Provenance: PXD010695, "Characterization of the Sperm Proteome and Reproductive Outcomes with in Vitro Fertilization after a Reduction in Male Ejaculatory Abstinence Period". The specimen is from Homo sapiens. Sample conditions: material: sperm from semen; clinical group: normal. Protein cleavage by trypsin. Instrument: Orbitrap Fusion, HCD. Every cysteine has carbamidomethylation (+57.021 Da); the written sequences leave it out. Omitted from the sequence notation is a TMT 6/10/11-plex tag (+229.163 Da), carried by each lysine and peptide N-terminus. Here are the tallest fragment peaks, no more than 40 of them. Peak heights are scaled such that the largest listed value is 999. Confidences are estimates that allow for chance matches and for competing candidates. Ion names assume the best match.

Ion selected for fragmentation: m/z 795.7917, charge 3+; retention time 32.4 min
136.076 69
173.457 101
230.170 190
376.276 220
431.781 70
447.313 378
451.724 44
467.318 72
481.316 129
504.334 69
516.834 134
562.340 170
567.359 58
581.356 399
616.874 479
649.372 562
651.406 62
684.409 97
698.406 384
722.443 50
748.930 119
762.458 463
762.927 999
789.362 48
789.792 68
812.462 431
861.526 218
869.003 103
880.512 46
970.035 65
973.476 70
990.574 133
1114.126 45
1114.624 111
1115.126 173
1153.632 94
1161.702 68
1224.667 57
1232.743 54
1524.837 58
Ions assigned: 376.28: y1; 447.31: y2; 562.34: y3; 649.37: y4; 762.46: y5; 861.53: y6; 990.57: y7; 1153.63: y8; 1224.67: y9; 431.78: b3²⁺; 481.32: b4²⁺; 516.83: b5²⁺; 1161.70: b6; 581.36: b6²⁺; 1232.74: b7; 616.87: b7²⁺; 698.41: b8²⁺; 1524.84: b9; 762.93: b9²⁺; 812.46: b10²⁺; 869.00: b11²⁺; 970.04: b13²⁺; 789.79: precursor-H2O³⁺; 136.08: immonium Y; 230.17: intact tag
Best hit: FKQVAEAYEVLSDAK
Reliability: 0.99
Next best: -
Elemental formula: C101[13C]12H180N21[15N]3O31; Calculated mass: 2384.3560 Da; Error: -1.1 ppm; Share of listed intensity explained: 84%; Bonds covered: 12 of 14; Neutral mass: 2384.353 Da
Apparently also in the isolation window: MCGPNLACEELSAAFQK, charge 3, m/z 795.40; its peaks: 504.33: y2; 651.41: y3; 722.44: y4; 789.36: b5; 880.51: y6; 973.48: b7